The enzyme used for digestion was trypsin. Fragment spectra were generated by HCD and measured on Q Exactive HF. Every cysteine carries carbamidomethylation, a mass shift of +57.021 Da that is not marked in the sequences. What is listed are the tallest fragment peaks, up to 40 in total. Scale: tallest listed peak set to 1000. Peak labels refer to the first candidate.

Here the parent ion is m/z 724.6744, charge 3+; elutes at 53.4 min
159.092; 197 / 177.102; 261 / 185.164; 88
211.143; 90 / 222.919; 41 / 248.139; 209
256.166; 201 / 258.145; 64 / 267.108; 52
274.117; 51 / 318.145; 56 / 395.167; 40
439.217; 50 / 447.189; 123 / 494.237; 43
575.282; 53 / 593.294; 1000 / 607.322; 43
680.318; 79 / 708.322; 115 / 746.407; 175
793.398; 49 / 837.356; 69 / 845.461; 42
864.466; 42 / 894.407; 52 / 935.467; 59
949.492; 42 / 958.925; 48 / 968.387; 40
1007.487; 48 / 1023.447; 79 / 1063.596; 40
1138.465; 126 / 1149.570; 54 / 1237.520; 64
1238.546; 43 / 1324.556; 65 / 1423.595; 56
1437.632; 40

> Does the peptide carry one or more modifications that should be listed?
No, none.

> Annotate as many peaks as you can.
- 439.217: y3
- 593.294: y5
- 708.322: y6
- 837.356: y7
- 1023.447: y8
- 1138.465: y9
- 1237.520: y10
- 1423.595: y11
- 958.925: y15²⁺
- 256.166: b3
- 935.467: b8
- 1149.570: b10
- 575.282: b10²⁺
- 258.145: y2-H2O
- 267.108: int(EH)
- 318.145: int(PGY)
- 395.167: int(QEH)
- 447.189: int(PGYE)
- 494.237: int(VQEH)
- 159.092: imm W

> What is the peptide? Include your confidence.
AALVQEHWVDWEDPGYEK, secure

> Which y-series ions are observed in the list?
y3, y5, y6, y7, y8, y9, y10, y11 and y15.